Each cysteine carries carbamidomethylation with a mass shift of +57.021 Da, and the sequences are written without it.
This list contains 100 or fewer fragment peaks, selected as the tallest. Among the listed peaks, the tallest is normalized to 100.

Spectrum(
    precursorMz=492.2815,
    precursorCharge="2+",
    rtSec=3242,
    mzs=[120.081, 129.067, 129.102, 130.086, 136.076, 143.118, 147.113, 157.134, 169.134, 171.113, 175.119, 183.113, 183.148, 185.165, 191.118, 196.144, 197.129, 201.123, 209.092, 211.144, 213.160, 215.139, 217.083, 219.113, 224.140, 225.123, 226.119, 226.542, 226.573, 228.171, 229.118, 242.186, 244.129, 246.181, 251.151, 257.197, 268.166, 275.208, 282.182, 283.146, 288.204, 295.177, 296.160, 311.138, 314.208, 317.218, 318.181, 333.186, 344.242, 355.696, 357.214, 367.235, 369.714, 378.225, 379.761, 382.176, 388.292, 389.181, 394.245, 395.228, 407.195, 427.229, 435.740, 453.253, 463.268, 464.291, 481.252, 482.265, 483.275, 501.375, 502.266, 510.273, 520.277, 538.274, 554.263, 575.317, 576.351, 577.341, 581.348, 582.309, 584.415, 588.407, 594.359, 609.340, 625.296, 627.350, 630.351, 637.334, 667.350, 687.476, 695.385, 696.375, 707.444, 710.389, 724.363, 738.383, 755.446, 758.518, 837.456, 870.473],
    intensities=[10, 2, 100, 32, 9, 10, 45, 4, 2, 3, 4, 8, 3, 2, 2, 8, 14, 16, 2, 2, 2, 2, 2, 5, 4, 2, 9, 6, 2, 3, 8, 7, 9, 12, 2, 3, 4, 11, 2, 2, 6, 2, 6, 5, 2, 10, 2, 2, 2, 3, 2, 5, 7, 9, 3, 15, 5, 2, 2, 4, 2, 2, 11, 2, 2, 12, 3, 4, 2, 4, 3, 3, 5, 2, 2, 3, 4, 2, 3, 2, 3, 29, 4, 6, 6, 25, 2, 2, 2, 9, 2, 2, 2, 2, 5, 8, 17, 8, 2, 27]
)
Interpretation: LDKYFAVK (high)
Modified residues: none; Elemental formula: C48H74N10O12; Theoretical neutral mass: 982.5488 Da; Precursor mass error: -0.3 ppm; Explained intensity: 57%; Organism: Fervidobacterium pennivorans; Measured neutral mass: 982.548 Da; Termini: one end was not made by the enzyme; Residues the ladder does not order: none
Ion assignments: y1 147.113; y2 246.181; y3 317.218; y4 464.291; y5 627.350; y6 755.446; y6^2 378.225; y7 870.473; y7^2 435.740; b2 229.118; b3 357.214; b4 520.277; b5 667.350; b6 738.383; b7 837.456; y1-H2O 129.102; y1-NH3 130.086; y2-H2O 228.171; y6-NH3^2 369.714; y7-NH3^2 427.229; b4-H2O 502.266; a2 201.123; a6 710.389; p-H2O^2 483.275; internal FAV 318.181; internal YFA 382.176; internal DKY 407.195; internal KYFA 510.273; internal DKYF 554.263; F immonium 120.081; Y immonium 136.076

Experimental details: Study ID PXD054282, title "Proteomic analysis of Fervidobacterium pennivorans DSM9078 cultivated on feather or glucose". Taxon: Fervidobacterium pennivorans DSM 9078. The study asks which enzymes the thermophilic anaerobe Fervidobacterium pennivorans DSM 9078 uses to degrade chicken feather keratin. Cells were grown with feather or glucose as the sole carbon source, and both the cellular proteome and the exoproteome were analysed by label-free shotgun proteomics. The sample: strain: DSM 9078; genome: CP003260. Peptides were generated by digestion with trypsin. The mass spectrometer was Orbitrap Exploris 480.